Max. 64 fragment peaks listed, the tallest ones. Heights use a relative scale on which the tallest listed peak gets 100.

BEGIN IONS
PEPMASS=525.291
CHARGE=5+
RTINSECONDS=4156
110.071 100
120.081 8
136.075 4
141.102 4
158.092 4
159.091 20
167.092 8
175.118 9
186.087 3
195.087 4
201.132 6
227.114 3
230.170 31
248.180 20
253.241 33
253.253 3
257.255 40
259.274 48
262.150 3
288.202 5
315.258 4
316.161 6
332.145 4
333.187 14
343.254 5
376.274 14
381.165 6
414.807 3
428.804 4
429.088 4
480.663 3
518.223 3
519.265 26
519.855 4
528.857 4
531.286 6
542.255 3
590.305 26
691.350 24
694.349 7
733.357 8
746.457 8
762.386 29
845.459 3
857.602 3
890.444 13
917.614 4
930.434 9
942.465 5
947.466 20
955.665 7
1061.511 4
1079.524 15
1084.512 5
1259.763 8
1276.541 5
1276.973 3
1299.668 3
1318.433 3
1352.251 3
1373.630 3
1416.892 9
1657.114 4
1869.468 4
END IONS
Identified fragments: immonium H (110.071) | y1-NH3 (158.092) | immonium W (159.091) | internal HG-CO (167.092) | y1 (175.118) | internal GQ (186.087) | internal HG (195.087) | cleaved tag (230.170) | y2 (262.150) | a1 (315.258) | y3-NH3 (316.161) | y3 (333.187) | b1 (343.254) | b4++ (428.804) | y4 (519.265) | b6-H2O++ (519.855) | b6++ (528.857) | y5 (590.305) | y6 (691.350) | y7 (762.386) | y8 (890.444) | y9-NH3 (930.434) | y9 (947.466) | b5 (955.665)
Top candidate: (tmt)-LK(tmt)GVVTHSSGNHGQATAWASR
Estimated confidence: 0.99
PTMs: a TMT 6/10/11-plex tag on the N-terminus and a TMT 6/10/11-plex tag on K2; Chemical formula: C108[13C]8H186N34[15N]2O33; Monoisotopic mass: 2621.4192 Da; Bonds covered: 13 of 20; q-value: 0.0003; Source protein: Serine racemase (MGAL_10B036410, A0A8B6D8G7); Observed mass: 2621.419 Da; Residues the ladder does not order: K2-V4, H7-H12

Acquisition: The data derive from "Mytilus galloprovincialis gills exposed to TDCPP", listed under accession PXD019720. Sampled organism(s): Mytilus galloprovincialis. Mediterranean mussels were exposed for 7 and 28 days to seawater (control), an acetone solvent control, or 10 µg/L of the flame retardant TDCPP, and their gill proteomes were compared. Gill protein pools from the six treatments were labelled with TMT 6-plex, with one pool per treatment in each of three multiplexed experiments. Each experiment was split into eight high-pH reversed-phase fractions. The sample: run type: fraction series; material: gills; mixed conditions: control, solvent control (acetone) and TDCPP 10 µg/L at 7 and 28 days; extract: high pH reversed-phase peptide fraction; fraction: fraction 8. The peptides come from proteins digested with trypsin. Data were collected on LTQ Orbitrap Elite.